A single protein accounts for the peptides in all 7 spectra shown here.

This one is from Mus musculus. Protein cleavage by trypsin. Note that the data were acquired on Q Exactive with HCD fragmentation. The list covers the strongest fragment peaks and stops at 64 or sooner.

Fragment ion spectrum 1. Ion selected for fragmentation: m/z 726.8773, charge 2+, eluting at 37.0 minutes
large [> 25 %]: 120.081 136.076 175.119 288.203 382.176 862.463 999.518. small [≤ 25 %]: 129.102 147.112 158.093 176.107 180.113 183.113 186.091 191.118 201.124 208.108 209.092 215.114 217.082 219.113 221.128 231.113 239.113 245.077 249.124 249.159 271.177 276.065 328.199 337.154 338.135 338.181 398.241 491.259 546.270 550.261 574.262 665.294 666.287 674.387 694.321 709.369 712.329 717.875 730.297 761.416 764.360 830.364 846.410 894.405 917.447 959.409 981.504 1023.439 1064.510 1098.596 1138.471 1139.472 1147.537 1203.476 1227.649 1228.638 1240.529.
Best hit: QPEVHTSTGLDLR
Reliability: 99%
Close rivals: nothing close
Labelled peaks: 175.119: y1, 288.203: y2, 674.387: y6, 761.416: y7, 862.463: y8, 999.518: y9, 1098.596: y10, 1227.649: y11, 158.093: y1-17, 271.177: y2-17, 981.504: y9-18, 491.259: y9-18^2, 208.108: b2-18, 209.092: b2-17, 337.154: b3-18, 338.135: b3-17, 574.262: b5-17, 1147.537: b11-18, 717.875: precursor-18^2, 239.113: int. HT, 338.181: int. VHT

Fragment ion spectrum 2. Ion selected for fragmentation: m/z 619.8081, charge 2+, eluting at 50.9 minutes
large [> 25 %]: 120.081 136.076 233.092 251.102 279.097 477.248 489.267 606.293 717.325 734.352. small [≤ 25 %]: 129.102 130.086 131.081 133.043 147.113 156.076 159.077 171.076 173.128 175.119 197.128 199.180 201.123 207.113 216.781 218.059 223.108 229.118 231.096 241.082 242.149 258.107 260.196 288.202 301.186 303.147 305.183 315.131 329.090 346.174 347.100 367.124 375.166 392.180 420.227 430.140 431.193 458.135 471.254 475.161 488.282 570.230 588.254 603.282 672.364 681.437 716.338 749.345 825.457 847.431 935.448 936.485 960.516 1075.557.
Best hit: YDLIQEGC(+57.02)IK
Reliability: 99%
Close rivals: nothing close
Labelled peaks: 147.113: y1, 260.196: y2, 420.227: y3, 477.248: y4, 606.293: y5, 734.352: y6, 847.431: y7, 960.516: y8, 279.097: b2, 392.180: b3, 129.102: y1-18, 130.086: y1-17, 716.338: y6-18, 717.325: y6-17, 251.102: a2, 201.123: int. DL-28, 218.059: int. GC(+57.02), 229.118: int. DL, 242.149: int. IQ, 258.107: int. QE, 315.131: int. QEG, 329.090: int. EGC(+57.02)-18, 347.100: int. EGC(+57.02), 475.161: int. QEGC(+57.02), 133.043: Imm-C(cam), 136.076: Imm-Y

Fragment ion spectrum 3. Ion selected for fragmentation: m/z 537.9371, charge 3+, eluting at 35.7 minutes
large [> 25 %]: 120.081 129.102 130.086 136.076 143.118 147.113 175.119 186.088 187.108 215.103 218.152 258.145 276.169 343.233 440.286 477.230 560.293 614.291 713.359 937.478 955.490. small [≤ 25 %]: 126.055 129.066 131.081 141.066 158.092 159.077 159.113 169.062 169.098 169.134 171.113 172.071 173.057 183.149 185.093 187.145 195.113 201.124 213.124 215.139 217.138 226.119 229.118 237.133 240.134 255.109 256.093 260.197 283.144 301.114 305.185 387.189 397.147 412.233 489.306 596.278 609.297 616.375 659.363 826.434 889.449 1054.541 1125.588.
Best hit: VDGQSAVEIVHGSDAK
Reliability: 99%
Close rivals: nothing close
Labelled peaks: 147.113: y1, 218.152: y2, 477.230: y5, 614.291: y6, 713.359: y7, 826.434: y8, 955.490: y9, 1054.541: y10, 1125.588: y11, 215.103: b2, 129.102: y1-18, 130.086: y1-17, 201.124: y2-17, 596.278: y6-18, 937.478: y9-18, 187.108: a2, 240.134: int. SAV-18, 258.145: int. SAV, 301.114: int. DGQ, 387.189: int. SAVE, 397.147: int. HGSD

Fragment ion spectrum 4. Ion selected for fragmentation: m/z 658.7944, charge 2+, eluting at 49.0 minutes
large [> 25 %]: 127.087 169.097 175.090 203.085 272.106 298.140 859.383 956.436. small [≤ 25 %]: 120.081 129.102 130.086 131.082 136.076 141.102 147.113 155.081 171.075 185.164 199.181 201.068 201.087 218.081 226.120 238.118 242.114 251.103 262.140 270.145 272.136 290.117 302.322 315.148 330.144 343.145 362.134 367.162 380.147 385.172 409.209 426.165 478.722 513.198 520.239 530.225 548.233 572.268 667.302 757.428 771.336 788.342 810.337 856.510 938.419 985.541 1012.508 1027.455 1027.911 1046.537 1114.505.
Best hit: AMSAPAESYFDK
Reliability: 99%
Close rivals: nothing close
Labelled peaks: 147.113: y1, 262.140: y2, 409.209: y3, 572.268: y4, 788.342: y6, 859.383: y7, 956.436: y8, 478.722: y8^2, 1114.505: y10, 203.085: b2, 290.117: b3, 129.102: y1-18, 130.086: y1-17, 938.419: y8-18, 272.106: b3-18, 343.145: b4-18, 175.090: a2, 141.102: int. AP-28, 169.097: int. AP, 201.087: int. AE, 251.103: int. SY, 298.140: int. PAE, 362.134: int. ESY-18, 380.147: int. ESY, 385.172: int. PAES, 426.165: int. YFD, 513.198: int. SYFD, 548.233: int. PAESY, 120.081: Imm-F, 136.076: Imm-Y

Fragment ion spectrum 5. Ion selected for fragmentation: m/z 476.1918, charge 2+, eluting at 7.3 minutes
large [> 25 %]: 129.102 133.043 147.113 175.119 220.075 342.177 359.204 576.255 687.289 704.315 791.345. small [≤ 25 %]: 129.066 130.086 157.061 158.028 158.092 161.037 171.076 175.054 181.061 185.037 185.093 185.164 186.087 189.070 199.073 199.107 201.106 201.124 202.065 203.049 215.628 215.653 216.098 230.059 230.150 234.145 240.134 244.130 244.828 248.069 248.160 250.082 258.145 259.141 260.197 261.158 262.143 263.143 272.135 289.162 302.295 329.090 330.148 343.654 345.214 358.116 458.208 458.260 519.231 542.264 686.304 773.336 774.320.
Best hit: C(+57.02)SQGC(+57.02)PSR
Reliability: 99%
Close rivals: nothing close
Labelled peaks: 175.119: y1, 359.204: y3, 519.231: y4, 576.255: y5, 704.315: y6, 791.345: y7, 248.069: b2, 158.092: y1-17, 342.177: y3-17, 686.304: y6-18, 687.289: y6-17, 343.654: y6-18^2, 773.336: y7-18, 774.320: y7-17, 230.059: b2-18, 358.116: b3-18, 133.043: a1, 220.075: a2, 185.093: int. PS, 186.087: int. QG, 216.098: int. SQ

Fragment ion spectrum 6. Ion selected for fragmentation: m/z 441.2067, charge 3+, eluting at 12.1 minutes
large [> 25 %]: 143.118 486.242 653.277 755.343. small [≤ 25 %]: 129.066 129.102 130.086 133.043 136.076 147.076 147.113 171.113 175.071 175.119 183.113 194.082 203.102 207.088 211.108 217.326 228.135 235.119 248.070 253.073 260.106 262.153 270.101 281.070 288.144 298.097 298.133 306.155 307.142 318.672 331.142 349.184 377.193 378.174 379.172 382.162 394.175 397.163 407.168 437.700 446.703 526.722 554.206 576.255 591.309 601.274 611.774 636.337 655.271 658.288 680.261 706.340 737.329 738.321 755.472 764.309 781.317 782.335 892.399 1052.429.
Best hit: VAVC(+57.02)HPGDHSSR
Reliability: 99%
Close rivals: nothing close
Labelled peaks: 175.119: y1, 262.153: y2, 349.184: y3, 486.242: y4, 601.274: y5, 658.288: y6, 755.343: y7, 378.174: y7^2, 892.399: y8, 446.703: y8^2, 1052.429: y9, 526.722: y9^2, 576.255: y10^2, 611.774: y11^2, 171.113: b2, 737.329: y7-18, 738.321: y7-17, 437.700: y8-18^2, 143.118: a2, 147.076: int. SS-28, 175.071: int. SS, 235.119: int. HP, 260.106: int. VC(+57.02), 270.101: int. C(+57.02)H-28, 298.097: int. C(+57.02)H, 331.142: int. AVC(+57.02), 397.163: int. VC(+57.02)H, 407.168: int. HPGD, 133.043: Imm-C(cam)

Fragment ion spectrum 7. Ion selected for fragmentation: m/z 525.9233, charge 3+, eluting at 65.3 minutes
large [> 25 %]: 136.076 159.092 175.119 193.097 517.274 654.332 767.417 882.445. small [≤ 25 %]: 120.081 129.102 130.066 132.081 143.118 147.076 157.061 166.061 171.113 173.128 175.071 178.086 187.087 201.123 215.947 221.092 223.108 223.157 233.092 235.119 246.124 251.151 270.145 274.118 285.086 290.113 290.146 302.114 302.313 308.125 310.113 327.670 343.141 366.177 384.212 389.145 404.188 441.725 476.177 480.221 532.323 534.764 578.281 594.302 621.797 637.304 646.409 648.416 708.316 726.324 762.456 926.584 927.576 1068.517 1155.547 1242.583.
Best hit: LGYSSWDIHLNDR
Reliability: 99%
Close rivals: nothing close
Labelled peaks: 175.119: y1, 290.146: y2, 404.188: y3, 517.274: y4, 654.332: y5, 327.670: y5^2, 767.417: y6, 384.212: y6^2, 882.445: y7, 441.725: y7^2, 1068.517: y8, 534.764: y8^2, 1155.547: y9, 578.281: y9^2, 1242.583: y10, 621.797: y10^2, 171.113: b2, 637.304: y5-17, 143.118: a2, 147.076: int. SS-28, 157.061: int. SS-18, 175.071: int. SS, 193.097: int. GY-28, 221.092: int. GY, 223.157: int. IH-28, 246.124: int. SW-28, 251.151: int. IH, 274.118: int. SW, 290.113: int. GYS-18, 302.114: int. WD, 308.125: int. GYS, 366.177: int. DIH, 389.145: int. SWD, 476.177: int. SSWD, 480.221: int. HLND, 136.076: Imm-Y, 159.092: Imm-W

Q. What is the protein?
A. Scavenger receptor cysteine-rich domain-containing protein DMBT1 (Cdcp3, A0A1L1SUH6).